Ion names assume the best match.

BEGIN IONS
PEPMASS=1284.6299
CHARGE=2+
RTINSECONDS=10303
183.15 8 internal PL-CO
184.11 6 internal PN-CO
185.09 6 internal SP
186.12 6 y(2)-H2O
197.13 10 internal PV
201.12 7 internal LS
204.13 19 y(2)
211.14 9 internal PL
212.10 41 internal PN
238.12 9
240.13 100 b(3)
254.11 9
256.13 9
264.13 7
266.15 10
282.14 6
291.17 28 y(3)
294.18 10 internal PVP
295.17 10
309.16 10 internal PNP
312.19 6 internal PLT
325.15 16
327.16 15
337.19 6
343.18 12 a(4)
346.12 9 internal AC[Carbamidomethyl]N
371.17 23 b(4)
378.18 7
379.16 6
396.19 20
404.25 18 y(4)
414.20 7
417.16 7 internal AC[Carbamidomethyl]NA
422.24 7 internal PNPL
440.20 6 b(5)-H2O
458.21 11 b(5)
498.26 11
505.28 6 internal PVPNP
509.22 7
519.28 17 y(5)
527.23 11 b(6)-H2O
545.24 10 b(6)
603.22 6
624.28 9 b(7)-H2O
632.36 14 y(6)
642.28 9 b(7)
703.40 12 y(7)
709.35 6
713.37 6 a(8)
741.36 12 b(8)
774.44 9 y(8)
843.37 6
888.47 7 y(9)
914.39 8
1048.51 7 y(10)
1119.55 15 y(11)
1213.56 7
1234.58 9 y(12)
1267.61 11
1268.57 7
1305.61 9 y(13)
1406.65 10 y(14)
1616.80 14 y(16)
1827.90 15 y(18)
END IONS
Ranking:
  PAAMSSPVPNPLTADAC[Carbamidomethyl]NAALDLSGK 99%
PTMs: carbamidomethylation on C17
Precursor error: +3.6 ppm
Explained intensity: 73%
Bond coverage: 20 of 25
Termini: one end was not made by the enzyme
Order not shown by the fragments: P1-A3, P9-N10, P11-L12, G25-K26

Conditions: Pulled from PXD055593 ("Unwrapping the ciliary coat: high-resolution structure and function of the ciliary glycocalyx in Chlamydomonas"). Organism: Chlamydomonas reinhardtii. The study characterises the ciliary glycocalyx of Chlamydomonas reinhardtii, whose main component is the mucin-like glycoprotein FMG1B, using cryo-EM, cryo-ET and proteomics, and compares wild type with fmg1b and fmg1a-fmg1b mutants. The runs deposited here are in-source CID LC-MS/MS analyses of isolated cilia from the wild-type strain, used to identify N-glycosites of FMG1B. Recorded for this sample: strain: M32; genotype: wild type; material: isolated cilia. Proteins were digested with trypsin. Instrument used: Q Exactive HF. Fragmentation used: HCD.